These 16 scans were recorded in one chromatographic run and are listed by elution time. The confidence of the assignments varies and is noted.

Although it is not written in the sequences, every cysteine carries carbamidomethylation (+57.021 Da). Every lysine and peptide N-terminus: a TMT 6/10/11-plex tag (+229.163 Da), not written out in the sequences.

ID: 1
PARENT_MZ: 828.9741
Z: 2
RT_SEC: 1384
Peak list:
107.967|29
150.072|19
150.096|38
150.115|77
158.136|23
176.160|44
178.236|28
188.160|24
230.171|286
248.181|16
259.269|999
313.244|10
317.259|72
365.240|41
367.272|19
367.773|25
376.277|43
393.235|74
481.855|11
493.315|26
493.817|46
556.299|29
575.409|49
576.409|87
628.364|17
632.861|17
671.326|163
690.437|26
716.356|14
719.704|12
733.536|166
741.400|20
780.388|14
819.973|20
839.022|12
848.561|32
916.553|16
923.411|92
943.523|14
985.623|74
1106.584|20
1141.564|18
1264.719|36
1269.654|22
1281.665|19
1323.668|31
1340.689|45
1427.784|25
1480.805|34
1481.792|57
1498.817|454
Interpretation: YYDHDKK picked at isotope +1
Conf.: 0.99
Peak assignments:
m/z 230.171: whole tag
m/z 365.240: a_1
m/z 376.277: y_1
m/z 393.235: b_1
m/z 493.315: y_4 2+
m/z 493.817: y_4 2+ 13C
m/z 556.299: b_2
m/z 671.326: b_3
m/z 733.536: y_2
m/z 848.561: y_3
m/z 923.411: b_5
m/z 985.623: y_4

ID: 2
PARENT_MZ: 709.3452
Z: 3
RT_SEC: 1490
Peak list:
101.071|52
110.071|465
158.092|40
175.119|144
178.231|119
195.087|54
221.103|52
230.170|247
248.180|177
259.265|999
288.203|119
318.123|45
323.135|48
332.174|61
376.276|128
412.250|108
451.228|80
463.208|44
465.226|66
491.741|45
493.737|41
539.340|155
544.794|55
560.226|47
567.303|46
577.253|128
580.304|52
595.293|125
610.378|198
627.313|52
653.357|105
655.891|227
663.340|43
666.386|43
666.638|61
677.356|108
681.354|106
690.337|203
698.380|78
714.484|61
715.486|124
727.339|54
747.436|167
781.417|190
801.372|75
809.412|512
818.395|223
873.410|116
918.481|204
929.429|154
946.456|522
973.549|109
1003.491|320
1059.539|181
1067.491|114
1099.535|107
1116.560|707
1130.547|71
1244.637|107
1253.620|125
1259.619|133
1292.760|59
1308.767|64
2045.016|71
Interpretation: M[+15.9949]H[+15.9949]NTQHGLQQLNQCR
Conf.: 0.70
Lower-ranked matches: something unlisted (0.30)
Peak assignments:
m/z 101.071: Imm-Q
m/z 110.071: Imm-H
m/z 158.092: y_1-NH3
m/z 175.119: y_1
m/z 230.170: whole tag
m/z 318.123: y_2-NH3
m/z 463.208: y_3
m/z 560.226: y_4-NH3
m/z 577.253: y_4
m/z 580.304: b_3-CH4SO
m/z 627.313: y_10 2+
m/z 681.354: b_4-CH4SO
m/z 690.337: y_5
m/z 727.339: b_4-H2O
m/z 801.372: y_6-NH3
m/z 809.412: b_5-CH4SO
m/z 818.395: y_6
m/z 873.410: b_5
m/z 929.429: y_7-NH3
m/z 946.456: y_7
m/z 1003.491: b_7-CH4SO
m/z 1059.539: y_8
m/z 1067.491: b_7
m/z 1099.535: y_9-NH3
m/z 1116.560: y_9
m/z 1244.637: b_9-CH4SO
m/z 1253.620: y_10

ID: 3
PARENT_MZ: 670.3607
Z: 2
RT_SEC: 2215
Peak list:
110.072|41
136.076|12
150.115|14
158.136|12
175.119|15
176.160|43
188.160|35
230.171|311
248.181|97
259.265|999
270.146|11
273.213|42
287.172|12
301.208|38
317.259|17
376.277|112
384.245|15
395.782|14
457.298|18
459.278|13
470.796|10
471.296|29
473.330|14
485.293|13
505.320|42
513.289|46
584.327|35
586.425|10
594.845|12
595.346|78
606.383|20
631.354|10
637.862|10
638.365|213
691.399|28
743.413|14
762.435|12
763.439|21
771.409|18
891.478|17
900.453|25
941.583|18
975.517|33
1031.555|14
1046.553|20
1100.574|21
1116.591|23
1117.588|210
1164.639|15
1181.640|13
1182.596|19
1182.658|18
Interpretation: AM[+15.9949]EAWEK picked at isotope +1
Conf.: 0.90
Peak assignments:
m/z 230.171: whole tag
m/z 273.213: a_1
m/z 301.208: b_1
m/z 376.277: y_1
m/z 384.245: b_2-CH4SO
m/z 505.320: y_2
m/z 513.289: b_3-CH4SO
m/z 584.327: b_4-CH4SO
m/z 637.862: parent-CH4SO 2+
m/z 638.365: parent-CH4SO 2+ 13C
m/z 691.399: y_3
m/z 762.435: y_4
m/z 763.439: y_4 13C
m/z 891.478: y_5

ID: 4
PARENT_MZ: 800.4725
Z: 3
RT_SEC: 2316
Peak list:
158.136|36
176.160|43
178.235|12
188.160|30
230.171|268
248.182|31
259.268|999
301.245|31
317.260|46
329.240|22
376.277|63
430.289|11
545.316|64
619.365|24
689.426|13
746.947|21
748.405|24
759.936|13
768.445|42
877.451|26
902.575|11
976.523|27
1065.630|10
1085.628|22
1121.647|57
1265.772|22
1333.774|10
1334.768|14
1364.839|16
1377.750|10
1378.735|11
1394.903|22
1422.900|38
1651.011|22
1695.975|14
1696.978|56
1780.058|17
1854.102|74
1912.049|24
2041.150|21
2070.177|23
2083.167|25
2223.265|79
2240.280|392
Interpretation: VTDKYKVEENEK picked at isotope +1
Conf.: 0.99
Peak assignments:
m/z 230.171: whole tag
m/z 301.245: a_1
m/z 329.240: b_1
m/z 376.277: y_1
m/z 430.289: b_2
m/z 545.316: b_3
m/z 619.365: y_3
m/z 748.405: y_4
m/z 877.451: y_5
m/z 902.575: b_4
m/z 976.523: y_6
m/z 1065.630: b_5
m/z 1333.774: y_7
m/z 1334.768: y_7 13C
m/z 1394.903: a_6
m/z 1422.900: b_6
m/z 1651.011: b_8
m/z 1780.058: b_9
m/z 1854.102: y_9
m/z 2070.177: y_11

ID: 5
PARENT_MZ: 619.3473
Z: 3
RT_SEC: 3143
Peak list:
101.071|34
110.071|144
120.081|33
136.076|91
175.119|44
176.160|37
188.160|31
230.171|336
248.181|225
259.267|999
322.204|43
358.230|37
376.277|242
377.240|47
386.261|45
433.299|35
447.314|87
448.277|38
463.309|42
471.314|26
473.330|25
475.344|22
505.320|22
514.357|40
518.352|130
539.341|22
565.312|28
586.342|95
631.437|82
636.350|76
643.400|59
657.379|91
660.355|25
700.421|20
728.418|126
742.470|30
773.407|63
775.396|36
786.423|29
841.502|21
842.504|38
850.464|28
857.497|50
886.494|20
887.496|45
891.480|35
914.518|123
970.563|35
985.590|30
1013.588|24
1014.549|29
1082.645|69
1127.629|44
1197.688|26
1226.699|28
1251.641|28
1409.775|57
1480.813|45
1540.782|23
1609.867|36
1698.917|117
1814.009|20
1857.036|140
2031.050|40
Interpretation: QLN[+0.9840]AAIQLHAQVYR picked at isotope +1
Conf.: 0.90
Peak assignments:
m/z 101.071: Imm-Q
m/z 110.071: Imm-H
m/z 136.076: Imm-Y
m/z 175.119: y_1
m/z 230.171: whole tag
m/z 358.230: b_1
m/z 471.314: b_2
m/z 565.312: y_4
m/z 586.342: b_3
m/z 636.350: y_5
m/z 657.379: b_4
m/z 700.421: a_5
m/z 728.418: b_5
m/z 773.407: y_6
m/z 841.502: b_6
m/z 842.504: b_6 13C
m/z 886.494: y_7
m/z 887.496: y_7 13C
m/z 1014.549: y_8
m/z 1082.645: b_8
m/z 1127.629: y_9

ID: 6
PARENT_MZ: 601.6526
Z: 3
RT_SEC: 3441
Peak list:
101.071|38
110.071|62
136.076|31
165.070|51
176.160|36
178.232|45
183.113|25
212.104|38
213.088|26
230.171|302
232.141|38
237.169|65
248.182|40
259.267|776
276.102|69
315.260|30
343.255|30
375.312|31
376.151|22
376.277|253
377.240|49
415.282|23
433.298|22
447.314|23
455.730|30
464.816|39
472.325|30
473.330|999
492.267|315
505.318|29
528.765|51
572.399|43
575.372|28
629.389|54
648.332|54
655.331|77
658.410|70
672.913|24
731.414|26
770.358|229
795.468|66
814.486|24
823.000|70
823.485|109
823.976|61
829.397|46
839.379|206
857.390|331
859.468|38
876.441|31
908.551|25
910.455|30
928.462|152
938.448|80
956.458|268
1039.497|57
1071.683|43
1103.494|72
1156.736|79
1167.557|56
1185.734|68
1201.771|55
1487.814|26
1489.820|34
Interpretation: FN[+0.9840]YDSVM[+15.9949]QVPK
Conf.: 0.99
Peak assignments:
m/z 101.071: Imm-Q
m/z 136.076: Imm-Y
m/z 230.171: whole tag
m/z 237.169: y_2 2+
m/z 276.102: M[+15.9949]Q internal
m/z 376.277: y_1
m/z 377.240: b_1
m/z 473.330: y_2
m/z 492.267: b_2
m/z 572.399: y_3
m/z 655.331: b_3
m/z 770.358: b_4
m/z 829.397: a_5
m/z 839.379: b_5-H2O
m/z 857.390: b_5
m/z 928.462: a_6
m/z 938.448: b_6-H2O
m/z 956.458: b_6
m/z 1039.497: b_7-CH4SO
m/z 1103.494: b_7
m/z 1167.557: b_8-CH4SO

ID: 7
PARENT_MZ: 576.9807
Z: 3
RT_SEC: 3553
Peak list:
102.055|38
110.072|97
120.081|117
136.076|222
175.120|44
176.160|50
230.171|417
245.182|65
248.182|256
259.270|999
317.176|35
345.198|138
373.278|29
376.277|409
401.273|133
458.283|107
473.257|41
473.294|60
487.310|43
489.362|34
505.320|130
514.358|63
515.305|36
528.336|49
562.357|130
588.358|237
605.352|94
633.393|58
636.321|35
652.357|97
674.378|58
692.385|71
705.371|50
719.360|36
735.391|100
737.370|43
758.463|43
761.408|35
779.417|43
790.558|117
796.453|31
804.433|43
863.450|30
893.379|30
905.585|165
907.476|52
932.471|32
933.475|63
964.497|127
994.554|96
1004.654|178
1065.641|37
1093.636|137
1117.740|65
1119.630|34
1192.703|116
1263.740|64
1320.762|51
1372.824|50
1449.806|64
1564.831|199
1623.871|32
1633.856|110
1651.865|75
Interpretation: N[+0.9840]LFSSQGIM[+15.9949]EK
Conf.: 0.99
Peak assignments:
m/z 102.055: Imm-E
m/z 120.081: Imm-F
m/z 230.171: whole tag
m/z 345.198: b_1
m/z 376.277: y_1
m/z 458.283: b_2
m/z 487.310: y_2-H2O
m/z 505.320: y_2
m/z 588.358: y_3-CH4SO
m/z 605.352: b_3
m/z 652.357: y_3
m/z 674.378: b_4-H2O
m/z 692.385: b_4
m/z 758.463: y_5-CH4SO
m/z 761.408: b_5-H2O
m/z 779.417: b_5
m/z 907.476: b_6
m/z 964.497: b_7

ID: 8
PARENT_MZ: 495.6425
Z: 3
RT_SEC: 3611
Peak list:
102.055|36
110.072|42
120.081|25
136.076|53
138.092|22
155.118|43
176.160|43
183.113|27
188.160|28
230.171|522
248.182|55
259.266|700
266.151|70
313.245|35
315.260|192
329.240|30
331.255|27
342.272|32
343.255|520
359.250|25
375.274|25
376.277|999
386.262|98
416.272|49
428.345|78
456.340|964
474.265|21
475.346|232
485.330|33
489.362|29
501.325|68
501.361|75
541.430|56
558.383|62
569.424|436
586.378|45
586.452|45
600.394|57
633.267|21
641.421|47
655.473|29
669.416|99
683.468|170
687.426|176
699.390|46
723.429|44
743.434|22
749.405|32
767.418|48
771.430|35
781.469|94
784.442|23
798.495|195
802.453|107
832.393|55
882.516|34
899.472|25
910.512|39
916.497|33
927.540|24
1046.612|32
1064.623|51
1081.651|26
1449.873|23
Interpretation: ILLNDET[-18.0106]VK
Conf.: 0.90
Peak assignments:
m/z 102.055: Imm-E
m/z 155.118: T[-18.0106]V-CO internal
m/z 183.113: T[-18.0106]V internal
m/z 230.171: whole tag
m/z 315.260: a_1
m/z 343.255: b_1
m/z 359.250: y_1-NH3
m/z 376.277: y_1
m/z 428.345: a_2
m/z 456.340: b_2
m/z 475.346: y_2
m/z 541.430: a_3
m/z 558.383: y_3
m/z 569.424: b_3
m/z 655.473: a_4
m/z 669.416: y_4-H2O
m/z 683.468: b_4
m/z 687.426: y_4
m/z 781.469: b_5-NH3
m/z 784.442: y_5-H2O
m/z 798.495: b_5
m/z 802.453: y_5
m/z 899.472: y_6-NH3
m/z 910.512: b_6-NH3
m/z 916.497: y_6
m/z 927.540: b_6

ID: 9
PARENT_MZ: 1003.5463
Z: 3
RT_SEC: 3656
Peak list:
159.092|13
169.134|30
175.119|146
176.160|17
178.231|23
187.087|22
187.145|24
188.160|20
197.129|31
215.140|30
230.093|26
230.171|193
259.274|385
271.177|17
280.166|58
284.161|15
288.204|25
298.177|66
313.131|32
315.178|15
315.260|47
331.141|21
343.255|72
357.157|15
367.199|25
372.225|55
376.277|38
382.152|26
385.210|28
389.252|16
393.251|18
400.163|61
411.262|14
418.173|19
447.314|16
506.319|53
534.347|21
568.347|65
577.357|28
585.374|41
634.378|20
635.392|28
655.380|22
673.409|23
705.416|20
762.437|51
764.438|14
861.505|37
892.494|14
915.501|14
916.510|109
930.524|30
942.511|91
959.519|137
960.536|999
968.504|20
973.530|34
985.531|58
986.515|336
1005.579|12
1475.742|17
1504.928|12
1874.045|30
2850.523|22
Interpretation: LYAGAGVVAGSKPEDELQETSAK picked at isotope +1
Conf.: 0.90
Peak assignments:
m/z 230.171: whole tag
m/z 315.260: a_1
m/z 343.255: b_1
m/z 376.277: y_1
m/z 447.314: y_2
m/z 506.319: b_2
m/z 534.347: y_3
m/z 577.357: b_3
m/z 634.378: b_4
m/z 635.392: y_4
m/z 705.416: b_5
m/z 762.437: b_6
m/z 764.438: y_5
m/z 861.505: b_7
m/z 892.494: y_6
m/z 1005.579: y_7
m/z 1475.742: y_11
m/z 1874.045: b_15

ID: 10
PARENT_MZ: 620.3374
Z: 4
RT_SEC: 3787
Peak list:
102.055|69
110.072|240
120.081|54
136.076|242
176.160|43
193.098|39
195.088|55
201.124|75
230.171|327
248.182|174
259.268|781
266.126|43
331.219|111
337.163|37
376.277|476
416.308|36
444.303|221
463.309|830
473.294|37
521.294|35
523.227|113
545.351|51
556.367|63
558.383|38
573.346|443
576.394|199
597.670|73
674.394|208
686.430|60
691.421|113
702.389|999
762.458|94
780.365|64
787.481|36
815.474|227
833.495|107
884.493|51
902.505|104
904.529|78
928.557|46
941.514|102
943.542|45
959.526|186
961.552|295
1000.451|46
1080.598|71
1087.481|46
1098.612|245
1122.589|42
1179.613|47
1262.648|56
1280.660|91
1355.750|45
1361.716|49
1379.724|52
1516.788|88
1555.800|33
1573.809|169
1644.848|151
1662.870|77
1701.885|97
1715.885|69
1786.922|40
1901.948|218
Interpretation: TIEELSGYGTVHGAAADLSK picked at isotope +1
Conf.: 0.99
Peak assignments:
m/z 102.055: Imm-E
m/z 110.072: Imm-H
m/z 136.076: Imm-Y
m/z 195.088: HG internal
m/z 201.124: LS internal
m/z 230.171: whole tag
m/z 266.126: HGA internal
m/z 331.219: b_1
m/z 337.163: HGAA internal
m/z 376.277: y_1
m/z 416.308: a_2
m/z 444.303: b_2
m/z 463.309: y_2
m/z 545.351: a_3
m/z 558.383: y_3-H2O
m/z 573.346: b_3
m/z 576.394: y_3
m/z 674.394: y_4-NH3
m/z 691.421: y_4
m/z 702.389: b_4
m/z 762.458: y_5
m/z 787.481: a_5
m/z 815.474: b_5
m/z 833.495: y_6
m/z 884.493: b_6-H2O
m/z 902.505: b_6
m/z 904.529: y_7
m/z 941.514: b_7-H2O
m/z 943.542: y_8-H2O
m/z 959.526: b_7
m/z 961.552: y_8
m/z 1080.598: y_9-H2O
m/z 1098.612: y_9
m/z 1122.589: b_8
m/z 1179.613: b_9
m/z 1262.648: b_10-H2O
m/z 1280.660: b_10
m/z 1355.750: y_12
m/z 1361.716: b_11-H2O
m/z 1379.724: b_11
m/z 1516.788: b_12
m/z 1555.800: b_13-H2O
m/z 1573.809: b_13
m/z 1644.848: b_14
m/z 1662.870: y_15
m/z 1715.885: b_15
m/z 1786.922: b_16
m/z 1901.948: b_17

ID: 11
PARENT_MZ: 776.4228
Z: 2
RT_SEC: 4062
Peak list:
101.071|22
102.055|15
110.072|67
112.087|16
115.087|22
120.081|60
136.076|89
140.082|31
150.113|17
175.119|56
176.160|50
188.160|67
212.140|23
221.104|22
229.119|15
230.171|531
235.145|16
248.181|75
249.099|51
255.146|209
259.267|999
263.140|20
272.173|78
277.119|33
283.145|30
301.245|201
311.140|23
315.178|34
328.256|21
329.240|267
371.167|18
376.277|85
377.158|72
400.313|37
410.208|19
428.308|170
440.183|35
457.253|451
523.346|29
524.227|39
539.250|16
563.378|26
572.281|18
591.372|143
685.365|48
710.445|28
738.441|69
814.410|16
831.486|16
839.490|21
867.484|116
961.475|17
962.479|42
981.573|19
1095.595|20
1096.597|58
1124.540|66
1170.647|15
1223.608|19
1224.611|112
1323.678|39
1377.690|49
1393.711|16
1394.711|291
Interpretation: VVYFELN[+0.9840]GQPR
Conf.: 0.99
Peak assignments:
m/z 101.071: Imm-Q
m/z 102.055: Imm-E
m/z 112.087: Imm-R-NH3
m/z 120.081: Imm-F
m/z 136.076: Imm-Y
m/z 175.119: y_1
m/z 229.119: LN[+0.9840] internal
m/z 230.171: whole tag
m/z 235.145: VY-CO internal
m/z 255.146: y_2-NH3
m/z 263.140: VY internal
m/z 272.173: y_2
m/z 277.119: FE internal
m/z 283.145: YF-CO internal
m/z 301.245: a_1
m/z 311.140: YF internal
m/z 329.240: b_1
m/z 400.313: a_2
m/z 410.208: VYF internal
m/z 428.308: b_2
m/z 440.183: YFE internal
m/z 457.253: y_4
m/z 539.250: VYFE internal
m/z 563.378: a_3
m/z 572.281: y_5
m/z 591.372: b_3
m/z 685.365: y_6
m/z 710.445: a_4
m/z 738.441: b_4
m/z 814.410: y_7
m/z 839.490: a_5
m/z 867.484: b_5
m/z 961.475: y_8
m/z 1095.595: b_7
m/z 1124.540: y_9
m/z 1223.608: y_10

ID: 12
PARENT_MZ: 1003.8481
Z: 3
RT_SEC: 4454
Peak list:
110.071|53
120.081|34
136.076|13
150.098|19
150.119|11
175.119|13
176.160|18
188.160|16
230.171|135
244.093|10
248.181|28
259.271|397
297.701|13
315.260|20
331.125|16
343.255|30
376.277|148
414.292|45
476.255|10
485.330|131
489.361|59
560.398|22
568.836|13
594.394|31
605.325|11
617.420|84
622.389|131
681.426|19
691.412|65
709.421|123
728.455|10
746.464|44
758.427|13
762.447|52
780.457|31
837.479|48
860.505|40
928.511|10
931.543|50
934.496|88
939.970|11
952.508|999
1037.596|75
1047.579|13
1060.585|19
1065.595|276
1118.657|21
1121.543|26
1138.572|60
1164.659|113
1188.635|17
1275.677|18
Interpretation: LAAHSAGDLVFFCNSGAEANEGAIK picked at isotope +2
Conf.: 0.60
Lower-ranked matches: LAAHSAGDLVFFCN[+0.9840]SGAEANEGAIK picked at isotope +1 (0.40)
The extra dalton could be deamidation or an isotope peak.
Peak assignments for the leading candidate:
m/z 110.071: Imm-H
m/z 120.081: Imm-F
m/z 230.171: whole tag
m/z 244.093: NE internal
m/z 315.260: a_1
m/z 331.125: SAGD internal
m/z 343.255: b_1
m/z 376.277: y_1
m/z 414.292: b_2
m/z 485.330: b_3
m/z 489.361: y_2
m/z 560.398: y_3
m/z 594.394: a_4
m/z 617.420: y_4
m/z 622.389: b_4
m/z 681.426: a_5
m/z 691.412: b_5-H2O
m/z 709.421: b_5
m/z 728.455: y_5-H2O
m/z 746.464: y_5
m/z 762.447: b_6-H2O
m/z 780.457: b_6
m/z 837.479: b_7
m/z 860.505: y_6
m/z 931.543: y_7
m/z 934.496: b_8-H2O
m/z 952.508: b_8
m/z 1037.596: a_9
m/z 1047.579: b_9-H2O
m/z 1060.585: y_8
m/z 1065.595: b_9
m/z 1164.659: b_10
m/z 1188.635: y_10
m/z 1275.677: y_11

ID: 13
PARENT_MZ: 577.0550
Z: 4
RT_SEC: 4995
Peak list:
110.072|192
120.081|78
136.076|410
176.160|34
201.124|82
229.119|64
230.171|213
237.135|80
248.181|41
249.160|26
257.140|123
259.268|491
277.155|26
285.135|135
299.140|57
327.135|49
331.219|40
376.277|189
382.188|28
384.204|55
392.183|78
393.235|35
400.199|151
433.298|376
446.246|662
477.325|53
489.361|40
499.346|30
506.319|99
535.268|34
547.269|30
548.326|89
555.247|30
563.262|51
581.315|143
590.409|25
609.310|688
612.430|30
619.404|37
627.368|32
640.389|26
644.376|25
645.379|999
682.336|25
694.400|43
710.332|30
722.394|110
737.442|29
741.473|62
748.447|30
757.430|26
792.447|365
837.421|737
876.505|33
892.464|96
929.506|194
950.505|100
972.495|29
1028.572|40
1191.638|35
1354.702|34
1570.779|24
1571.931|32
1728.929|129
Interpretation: TDYIDLYYVHFPDGK picked at isotope +1
Conf.: 0.99
Peak assignments:
m/z 110.072: Imm-H
m/z 120.081: Imm-F
m/z 136.076: Imm-Y
m/z 201.124: ID-CO internal
m/z 229.119: ID internal
m/z 230.171: whole tag
m/z 237.135: VH internal
m/z 249.160: YI-CO internal
m/z 257.140: HF-CO internal
m/z 277.155: YI internal
m/z 285.135: HF internal
m/z 299.140: YY-CO internal
m/z 327.135: YY internal
m/z 331.219: b_1
m/z 376.277: y_1
m/z 382.188: HFP internal
m/z 384.204: VHF internal
m/z 392.183: DYI internal
m/z 400.199: YVH internal
m/z 433.298: y_2
m/z 446.246: b_2
m/z 547.269: YVHF internal
m/z 548.326: y_3
m/z 555.247: DLYY internal
m/z 563.262: YYVH internal
m/z 581.315: a_3
m/z 609.310: b_3
m/z 627.368: y_4-H2O
m/z 645.379: y_4
m/z 694.400: a_4
m/z 722.394: b_4
m/z 792.447: y_5
m/z 837.421: b_5
m/z 929.506: y_6
m/z 950.505: b_6
m/z 1028.572: y_7
m/z 1191.638: y_8
m/z 1354.702: y_9

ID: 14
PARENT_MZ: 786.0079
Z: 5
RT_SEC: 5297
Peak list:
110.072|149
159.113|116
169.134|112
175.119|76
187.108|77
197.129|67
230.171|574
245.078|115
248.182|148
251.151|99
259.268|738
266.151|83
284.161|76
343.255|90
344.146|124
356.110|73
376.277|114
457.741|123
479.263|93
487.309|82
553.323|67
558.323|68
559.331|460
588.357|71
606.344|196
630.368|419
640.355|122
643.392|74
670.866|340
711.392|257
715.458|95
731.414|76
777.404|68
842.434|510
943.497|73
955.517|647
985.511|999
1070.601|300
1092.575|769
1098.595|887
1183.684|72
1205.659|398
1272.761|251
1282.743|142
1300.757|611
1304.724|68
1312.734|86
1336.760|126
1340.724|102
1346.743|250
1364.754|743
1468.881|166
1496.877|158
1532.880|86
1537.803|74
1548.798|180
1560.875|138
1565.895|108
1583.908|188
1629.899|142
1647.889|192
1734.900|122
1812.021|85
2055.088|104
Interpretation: ITDAM[+15.9949]TEKPVSVEEDASVDEVLHLMASHQLR picked at isotope +1
Conf.: 0.99
Peak assignments:
m/z 110.072: Imm-H
m/z 159.113: VS-CO internal
m/z 169.134: PV-CO internal
m/z 175.119: y_1
m/z 187.108: VS internal
m/z 197.129: PV internal
m/z 230.171: whole tag
m/z 245.078: ED internal
m/z 251.151: LH internal
m/z 266.151: PVS-H2O internal
m/z 284.161: PVS internal
m/z 343.255: b_1
m/z 344.146: VDE internal
m/z 479.263: EVLH internal
m/z 487.309: EK internal
m/z 553.323: y_4
m/z 559.331: b_3
m/z 588.357: TEK internal
m/z 630.368: b_4
m/z 640.355: y_5
m/z 711.392: y_6
m/z 731.414: b_9 2+
m/z 777.404: b_5
m/z 842.434: y_7
m/z 943.497: b_7-CH4SO
m/z 955.517: y_8
m/z 1092.575: y_9
m/z 1205.659: y_10
m/z 1300.757: b_8-CH4SO
m/z 1304.724: y_11
m/z 1336.760: a_8
m/z 1346.743: b_8-H2O
m/z 1364.754: b_8
m/z 1496.877: b_10-CH4SO
m/z 1532.880: a_10
m/z 1548.798: y_13
m/z 1560.875: b_10
m/z 1583.908: b_11-CH4SO
m/z 1629.899: b_11-H2O
m/z 1734.900: y_15
m/z 1812.021: b_13-CH4SO

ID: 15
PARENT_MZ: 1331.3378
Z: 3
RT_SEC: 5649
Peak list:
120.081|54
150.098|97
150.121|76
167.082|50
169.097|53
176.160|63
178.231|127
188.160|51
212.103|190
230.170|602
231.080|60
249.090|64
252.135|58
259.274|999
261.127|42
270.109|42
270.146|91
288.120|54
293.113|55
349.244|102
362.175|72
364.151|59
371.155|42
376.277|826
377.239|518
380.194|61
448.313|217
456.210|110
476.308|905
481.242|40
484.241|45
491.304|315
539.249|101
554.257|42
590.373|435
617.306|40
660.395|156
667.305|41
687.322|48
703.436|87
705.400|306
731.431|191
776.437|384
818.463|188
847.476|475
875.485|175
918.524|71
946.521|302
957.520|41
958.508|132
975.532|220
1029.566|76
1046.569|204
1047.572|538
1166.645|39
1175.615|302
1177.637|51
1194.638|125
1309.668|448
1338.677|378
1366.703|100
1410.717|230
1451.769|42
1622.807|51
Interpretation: FVPSASGATFDTPNPATGETLM[+15.9949]TLYEAQAADVDK picked at isotope +2
Conf.: 0.85
Lower-ranked matches: FVPSASGATFDTPN[+0.9840]PATGETLM[+15.9949]TLYEAQAADVDK picked at isotope +1 (0.15)
The extra dalton could be deamidation or an isotope peak.
Peak assignments for the leading candidate:
m/z 120.081: Imm-F
m/z 169.097: PA internal
m/z 212.103: PN internal
m/z 230.170: whole tag
m/z 231.080: M[+15.9949]T-H2O internal
m/z 249.090: M[+15.9949]T internal
m/z 252.135: PAT-H2O internal
m/z 261.127: LM[+15.9949] internal
m/z 270.109: TGE-H2O internal
m/z 270.146: PAT internal
m/z 288.120: TGE internal
m/z 293.113: YE internal
m/z 349.244: a_1
m/z 362.175: TLM[+15.9949] internal
m/z 364.151: TFD internal
m/z 376.277: y_1
m/z 377.239: b_1
m/z 380.194: PNPA internal
m/z 448.313: a_2
m/z 456.210: PATGE internal
m/z 476.308: b_2
m/z 481.242: PNPAT internal
m/z 491.304: y_2
m/z 590.373: y_3
m/z 660.395: b_4
m/z 703.436: a_5
m/z 705.400: y_4
m/z 731.431: b_5
m/z 776.437: y_5
m/z 818.463: b_6
m/z 847.476: y_6
m/z 875.485: b_7
m/z 918.524: a_8
m/z 946.521: b_8
m/z 957.520: y_7-H2O
m/z 958.508: y_7-NH3
m/z 975.532: y_7
m/z 1029.566: b_9-H2O
m/z 1046.569: y_8
m/z 1047.572: b_9
m/z 1166.645: a_10
m/z 1175.615: y_9
m/z 1194.638: b_10
m/z 1309.668: b_11
m/z 1338.677: y_10
m/z 1410.717: b_12
m/z 1451.769: y_11

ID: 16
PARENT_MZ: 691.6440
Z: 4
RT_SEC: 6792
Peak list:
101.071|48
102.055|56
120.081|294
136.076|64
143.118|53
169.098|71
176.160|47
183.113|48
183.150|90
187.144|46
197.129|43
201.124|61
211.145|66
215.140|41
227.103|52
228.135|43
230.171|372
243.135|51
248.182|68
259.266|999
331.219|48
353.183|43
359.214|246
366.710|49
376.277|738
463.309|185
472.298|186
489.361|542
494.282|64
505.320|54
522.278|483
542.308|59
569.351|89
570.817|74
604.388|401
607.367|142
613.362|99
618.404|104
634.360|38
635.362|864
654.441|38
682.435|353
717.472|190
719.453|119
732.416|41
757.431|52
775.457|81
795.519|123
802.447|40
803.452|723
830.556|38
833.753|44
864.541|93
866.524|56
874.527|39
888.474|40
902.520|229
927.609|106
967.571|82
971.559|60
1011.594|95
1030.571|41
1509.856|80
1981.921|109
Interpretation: EIPIISELTGLGDEVTFTEIK picked at isotope +1
Conf.: 0.99
Peak assignments:
m/z 102.055: Imm-E
m/z 120.081: Imm-F
m/z 228.135: GLG internal
m/z 230.171: whole tag
m/z 331.219: a_1
m/z 359.214: b_1
m/z 376.277: y_1
m/z 472.298: b_2
m/z 489.361: y_2
m/z 569.351: b_3
m/z 618.404: y_3
m/z 654.441: a_4
m/z 682.435: b_4
m/z 719.453: y_4
m/z 795.519: b_5
m/z 864.541: b_6-H2O
m/z 866.524: y_5
m/z 967.571: y_6
m/z 1011.594: b_7

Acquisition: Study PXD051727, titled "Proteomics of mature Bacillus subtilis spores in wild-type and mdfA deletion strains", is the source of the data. Origin (species): Bacillus subtilis PY79. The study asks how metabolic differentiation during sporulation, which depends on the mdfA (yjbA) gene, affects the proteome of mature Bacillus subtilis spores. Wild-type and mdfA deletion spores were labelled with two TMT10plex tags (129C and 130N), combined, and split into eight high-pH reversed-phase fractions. The sample: strain: PY79; material: mature spores; extract: high pH reversed-phase peptide fraction; fraction: 4. Enzyme: trypsin. The experiment used Orbitrap Fusion as its mass spectrometer.